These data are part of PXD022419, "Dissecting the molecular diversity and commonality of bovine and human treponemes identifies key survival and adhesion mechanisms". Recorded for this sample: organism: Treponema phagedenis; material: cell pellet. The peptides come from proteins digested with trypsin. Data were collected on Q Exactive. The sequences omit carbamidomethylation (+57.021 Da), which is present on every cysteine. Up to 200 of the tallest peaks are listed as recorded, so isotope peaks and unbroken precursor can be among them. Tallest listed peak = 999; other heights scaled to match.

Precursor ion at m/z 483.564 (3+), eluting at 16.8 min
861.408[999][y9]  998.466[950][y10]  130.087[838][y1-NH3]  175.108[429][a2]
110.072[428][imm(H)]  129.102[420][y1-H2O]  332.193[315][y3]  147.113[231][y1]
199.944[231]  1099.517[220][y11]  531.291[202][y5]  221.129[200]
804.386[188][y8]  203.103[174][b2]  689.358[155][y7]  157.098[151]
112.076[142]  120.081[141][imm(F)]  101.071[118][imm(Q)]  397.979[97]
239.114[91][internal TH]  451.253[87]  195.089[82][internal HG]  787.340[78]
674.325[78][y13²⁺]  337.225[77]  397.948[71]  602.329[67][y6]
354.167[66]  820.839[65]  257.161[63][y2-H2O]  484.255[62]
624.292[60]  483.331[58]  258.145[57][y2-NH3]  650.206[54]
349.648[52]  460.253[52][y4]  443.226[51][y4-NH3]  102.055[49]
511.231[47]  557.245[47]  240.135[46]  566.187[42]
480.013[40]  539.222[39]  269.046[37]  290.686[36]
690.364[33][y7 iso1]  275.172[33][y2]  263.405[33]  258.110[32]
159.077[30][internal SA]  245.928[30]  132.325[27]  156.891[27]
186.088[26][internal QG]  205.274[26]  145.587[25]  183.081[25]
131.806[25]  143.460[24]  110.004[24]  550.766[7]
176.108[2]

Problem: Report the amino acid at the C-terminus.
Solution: K, that is, lysine.

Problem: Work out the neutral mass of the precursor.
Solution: That works out to 1447.670 Da: (m/z − 1.00728) × 3.

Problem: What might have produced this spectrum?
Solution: TTFTHGDSAAQGQK (0.99)

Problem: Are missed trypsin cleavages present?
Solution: Missed cleavages: none.